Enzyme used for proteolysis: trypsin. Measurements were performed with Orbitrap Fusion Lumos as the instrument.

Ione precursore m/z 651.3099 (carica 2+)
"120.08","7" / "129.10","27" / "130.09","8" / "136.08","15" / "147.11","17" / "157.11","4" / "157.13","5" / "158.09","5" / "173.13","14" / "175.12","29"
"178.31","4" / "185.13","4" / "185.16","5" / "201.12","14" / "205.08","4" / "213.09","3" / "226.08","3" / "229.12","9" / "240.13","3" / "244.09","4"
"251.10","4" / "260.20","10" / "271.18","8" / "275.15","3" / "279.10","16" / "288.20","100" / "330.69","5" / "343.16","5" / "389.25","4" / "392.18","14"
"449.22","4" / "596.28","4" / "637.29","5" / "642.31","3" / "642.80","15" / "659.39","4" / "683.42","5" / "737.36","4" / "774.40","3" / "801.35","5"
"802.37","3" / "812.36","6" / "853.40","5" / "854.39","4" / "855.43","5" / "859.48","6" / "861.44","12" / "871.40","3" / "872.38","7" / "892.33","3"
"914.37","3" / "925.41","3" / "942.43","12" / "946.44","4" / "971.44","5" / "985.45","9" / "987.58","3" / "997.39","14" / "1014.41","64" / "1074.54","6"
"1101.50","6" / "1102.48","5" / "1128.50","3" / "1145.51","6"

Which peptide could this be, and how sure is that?
1. RYEFSESDLR [0.99]

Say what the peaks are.
120.08 (F immonium) | 136.08 (Y immonium) | 157.11 (y1-H2O) | 158.09 (y1-NH3) | 175.12 (y1) | 201.12 (DL-CO internal) | 229.12 (DL internal) | 271.18 (y2-NH3) | 288.20 (y2) | 449.22 (b3) | 596.28 (b4) | 642.31 (precursor-H2O²⁺) | 642.80 (precursor-NH3²⁺) | 812.36 (b6) | 853.40 (y7) | 997.39 (b8-NH3) | 1014.41 (b8) | 1128.50 (y9-NH3) | 1145.51 (y9)

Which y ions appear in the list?
y1, y2, y7 and y9.

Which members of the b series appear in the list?
b3, b4, b6 and b8.